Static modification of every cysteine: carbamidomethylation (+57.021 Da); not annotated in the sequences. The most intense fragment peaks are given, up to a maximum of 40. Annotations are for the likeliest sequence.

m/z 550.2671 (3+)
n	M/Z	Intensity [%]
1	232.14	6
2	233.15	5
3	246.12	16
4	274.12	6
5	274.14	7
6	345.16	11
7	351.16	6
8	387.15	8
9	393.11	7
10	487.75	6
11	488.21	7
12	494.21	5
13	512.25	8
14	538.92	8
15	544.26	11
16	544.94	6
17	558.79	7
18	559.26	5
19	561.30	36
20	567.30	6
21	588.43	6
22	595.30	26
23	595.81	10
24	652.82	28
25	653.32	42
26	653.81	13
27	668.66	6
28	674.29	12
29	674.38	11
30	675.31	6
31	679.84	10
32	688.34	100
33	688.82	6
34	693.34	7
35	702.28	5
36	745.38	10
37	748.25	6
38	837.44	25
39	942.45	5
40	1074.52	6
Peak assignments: 232.14 y2 | 246.12 a2 | 274.12 b2 | 345.16 b3 | 487.75 y8++ | 488.21 b9++ | 544.26 parent-H2O+++ | 561.30 y5 | 595.30 y11++ | 652.82 y12++ | 653.32 y12++ isotope | 674.38 y6 | 688.34 y13++ | 837.44 y7
Best match: CLAN[+0.9840]GGTHYITLDGR (near certain)
Modified residues: deamidation on N4
Monoisotopic mass: 1647.7675 Da
Mass error: +7.2 ppm
Matched intensity: 64%
Bond coverage: 8 of 14
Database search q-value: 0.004
Stretches of unproven order: C1-L2, G5-T7, T11-D13, G14-R15

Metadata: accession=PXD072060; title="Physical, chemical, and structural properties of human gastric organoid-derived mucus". The study covers Homo sapiens and Sus scrofa domesticus. The digesting enzyme was trypsin. Instrument | Bruker Daltonics timsTOF series.